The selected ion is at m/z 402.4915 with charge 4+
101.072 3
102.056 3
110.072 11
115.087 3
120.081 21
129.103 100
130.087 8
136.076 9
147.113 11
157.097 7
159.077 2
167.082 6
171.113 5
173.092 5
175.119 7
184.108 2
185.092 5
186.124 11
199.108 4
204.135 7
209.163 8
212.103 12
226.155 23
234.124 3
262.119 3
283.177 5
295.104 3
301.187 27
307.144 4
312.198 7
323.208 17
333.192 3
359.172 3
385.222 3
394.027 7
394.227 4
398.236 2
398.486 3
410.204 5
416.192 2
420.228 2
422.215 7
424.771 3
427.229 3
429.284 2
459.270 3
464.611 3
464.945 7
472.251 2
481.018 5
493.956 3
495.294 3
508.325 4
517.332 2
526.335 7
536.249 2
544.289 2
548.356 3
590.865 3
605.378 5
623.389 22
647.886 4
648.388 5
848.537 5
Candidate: KSPNFGKPKPPKPGK
ID confidence: 0.99
Mods: none; Chemical formula: C75H123N21O18; Monoisotopic mass: 1605.9355 Da; Precursor mass error: +0.9 ppm; Bond coverage: 11 of 14; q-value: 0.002; Observed mass: 1605.937 Da; Cleavage: one end was not made by the enzyme; Residues the ladder does not order: K1-S2, G6-K7, P8-K9
Explained peaks: 120.081: imm. F, 129.103: y1-H2O, 130.087: y1-NH3, 147.113: y1, 157.097: b3++, 186.124: y2-H2O, 199.108: b2-NH3, 204.135: y2, 283.177: y3-H2O, 301.187: y3, 312.198: y6++, 323.208: int. PKP, 333.192: int. FGK, 359.172: int. PNF, 398.236: precursor-NH3++++, 398.486: precursor-NH3++++ isotope, 410.204: b4-NH3, 416.192: int. PNFG, 420.228: b8-NH3++, 424.771: y8++, 427.229: b4, 429.284: y4, 464.611: y13+++, 517.332: y10++, 526.335: y5, 544.289: int. PNFGK, 548.356: int. PKPPK, 590.865: y11++, 623.389: y6, 647.886: y12++, 648.388: y12++ isotope, 848.537: y8

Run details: The sample was prepared from Macrostomum lignano. Experimental condition: strain: DV1; material: tail tissue; extract: deglycosylated. The protease here was trypsin. Tandem mass spectra were obtained on Q Exactive by means of HCD fragmentation.